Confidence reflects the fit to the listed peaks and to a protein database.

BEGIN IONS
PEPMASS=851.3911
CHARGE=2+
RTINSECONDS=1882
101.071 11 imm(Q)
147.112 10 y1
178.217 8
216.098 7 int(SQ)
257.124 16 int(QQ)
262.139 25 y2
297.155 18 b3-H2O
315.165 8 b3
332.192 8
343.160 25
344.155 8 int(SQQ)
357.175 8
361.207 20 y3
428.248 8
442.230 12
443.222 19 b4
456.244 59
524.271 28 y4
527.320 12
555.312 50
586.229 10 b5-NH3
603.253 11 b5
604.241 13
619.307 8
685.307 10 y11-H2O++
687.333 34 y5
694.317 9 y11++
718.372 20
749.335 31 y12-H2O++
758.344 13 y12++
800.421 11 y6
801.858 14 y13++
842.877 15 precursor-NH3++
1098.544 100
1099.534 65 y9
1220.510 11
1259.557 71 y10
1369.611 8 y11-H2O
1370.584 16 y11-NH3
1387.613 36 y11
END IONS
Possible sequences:
- VSQQC[Carbamidomethyl]PDSIYYVDK - 0.99
Modified residues: carbamidomethylation on C5
Theoretical neutral mass: 1700.7716 Da
Mass error: -2.3 ppm
Explained intensity: 61%
Bonds covered: 11 of 13

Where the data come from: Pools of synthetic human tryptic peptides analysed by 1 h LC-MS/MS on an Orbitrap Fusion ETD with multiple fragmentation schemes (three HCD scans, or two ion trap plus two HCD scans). The fragments were produced by HCD. These are synthetic peptides, not a digest.